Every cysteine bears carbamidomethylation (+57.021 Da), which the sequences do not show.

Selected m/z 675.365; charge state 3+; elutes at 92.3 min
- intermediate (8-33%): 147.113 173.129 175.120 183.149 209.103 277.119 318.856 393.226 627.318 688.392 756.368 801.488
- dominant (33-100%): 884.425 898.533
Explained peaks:
175.120  y1
209.103  b2
277.119  internal FE
393.226  b4
627.318  b6
688.392  y6
756.368  b7
801.488  y7
884.425  b8
898.533  y8
Putative peptide: HAALSFEQLEPLGELTLR
Posterior probability: 99%
Modified residues: none | Elemental formula: C91H146N24O28 | Calculated mass: 2023.0738 Da | Cleavages seen: 9 of 17 | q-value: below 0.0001 | Precursor neutral mass: 2023.073 Da | Residues the ladder does not order: H1-A2, A3-L4, S5-F6, L9-E10, G13-L17

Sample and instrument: The origin of the sample is Microbacterium sp. The sample: strain: HG3. Enzyme: trypsin. Tandem mass spectra were obtained on Q Exactive HF.